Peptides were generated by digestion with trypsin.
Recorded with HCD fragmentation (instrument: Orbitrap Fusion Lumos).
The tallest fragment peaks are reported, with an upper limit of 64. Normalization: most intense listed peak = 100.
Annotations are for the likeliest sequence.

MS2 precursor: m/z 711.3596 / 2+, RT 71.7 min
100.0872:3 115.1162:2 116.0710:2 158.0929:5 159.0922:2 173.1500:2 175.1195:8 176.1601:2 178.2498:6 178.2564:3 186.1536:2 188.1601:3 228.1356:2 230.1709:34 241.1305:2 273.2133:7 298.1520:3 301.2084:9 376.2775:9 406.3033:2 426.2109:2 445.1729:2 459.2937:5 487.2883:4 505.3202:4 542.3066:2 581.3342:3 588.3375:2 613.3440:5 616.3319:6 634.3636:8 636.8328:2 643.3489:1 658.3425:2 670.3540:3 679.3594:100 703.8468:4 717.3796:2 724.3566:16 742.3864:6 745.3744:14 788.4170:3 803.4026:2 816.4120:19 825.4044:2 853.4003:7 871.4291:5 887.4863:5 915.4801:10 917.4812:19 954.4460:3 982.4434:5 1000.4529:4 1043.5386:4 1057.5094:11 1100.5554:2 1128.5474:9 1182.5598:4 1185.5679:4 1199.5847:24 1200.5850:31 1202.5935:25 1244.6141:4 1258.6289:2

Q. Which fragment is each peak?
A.
- 175.12: y1+
- 301.21: b1+
- 487.29: b2+
- 616.33: b3+
- 745.37: b4+
- 816.41: b5+
- 915.48: b6+
- 1043.54: b7+
- 1100.56: b8+
- 158.09: y1-NH3+
- 542.31: y5-CH4SO+
- 613.34: y6-CH4SO+
- 742.39: y7-CH4SO+
- 871.43: y8-CH4SO+
- 1057.51: y9-CH4SO+
- 273.21: a1+
- 459.29: a2+
- 588.34: a3+
- 717.38: a4+
- 788.42: a5+
- 887.49: a6+
- 679.36: prec-CH4SO++
- 159.09: imm(W)
- 230.17: intact tag

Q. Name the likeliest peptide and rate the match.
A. (tmt)-AWEEAVQGM(ox)R
Probability: 99%

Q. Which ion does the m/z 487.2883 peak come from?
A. Assignment for m/z 487.2883: b2+, i.e. the first 2 residues (AW), charge 1+.

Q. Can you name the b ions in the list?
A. b1, b2, b3, b4, b5, b6, b7 and b8.